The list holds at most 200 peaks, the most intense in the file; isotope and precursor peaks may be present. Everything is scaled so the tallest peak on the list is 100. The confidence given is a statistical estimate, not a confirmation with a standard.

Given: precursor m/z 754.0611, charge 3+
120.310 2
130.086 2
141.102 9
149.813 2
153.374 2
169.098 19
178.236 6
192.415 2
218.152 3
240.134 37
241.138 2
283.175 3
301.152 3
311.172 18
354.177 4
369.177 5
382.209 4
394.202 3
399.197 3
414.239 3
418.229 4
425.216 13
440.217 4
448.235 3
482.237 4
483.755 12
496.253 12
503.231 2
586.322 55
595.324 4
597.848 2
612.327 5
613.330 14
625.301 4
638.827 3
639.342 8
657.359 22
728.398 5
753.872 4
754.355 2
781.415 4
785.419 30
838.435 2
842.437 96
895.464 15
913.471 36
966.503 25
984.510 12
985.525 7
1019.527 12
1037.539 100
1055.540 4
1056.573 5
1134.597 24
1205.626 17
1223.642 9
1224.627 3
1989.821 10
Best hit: IGSGVGAAPAGGAAPAAAAGGAAPAAEAK [very high, 99%]
Mods: none; Precursor error: +0.3 ppm; Matched intensity: 89%; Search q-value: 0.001; Protein's organism: Trichoplusia ni; Measured neutral mass: 2259.161 Da; Specificity: one end was not made by the enzyme
Peak identities: 218.152 y2; 418.229 y4; 586.322 y6; 657.359 y7; 728.398 y8; 785.419 y9; 842.437 y10; 913.471 y11; 984.510 y12; 1055.540 y13; 1223.642 y15; 612.327 y15(2+); 414.239 b5; 613.330 b8; 781.415 b10; 838.435 b11; 895.464 b12; 966.503 b13; 1037.539 b14; 1134.597 b15; 1205.626 b16; 130.086 y1-17; 639.342 y7-18; 448.235 y11-18(2+); 483.755 y12-18(2+); 638.827 y16-18(2+); 240.134 b3-18; 595.324 b8-18; 1019.527 b14-18; 141.102 internal-AP-28; 169.098 internal-AP; 301.152 internal-GSGV; 311.172 internal-AAPA; 354.177 internal-PAGGA; 369.177 internal-PAAE; 382.209 internal-PAAAA; 425.216 internal-PAGGAA; 440.217 internal-PAAEA; 241.138 b3-18 13C

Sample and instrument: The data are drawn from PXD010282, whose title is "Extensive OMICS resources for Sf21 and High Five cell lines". Species in the dataset: Spodoptera frugiperda and Trichoplusia ni. Experimental condition: strain: High Five; material: cells; extract: tryptic peptides, high pH reversed-phase prefractionated; method: MaxQuant Andromeda peak list, HCD FTMS. The digest was prepared with trypsin. Where isotope peaks gave a fragment's charge, it was converted to its singly charged m/z.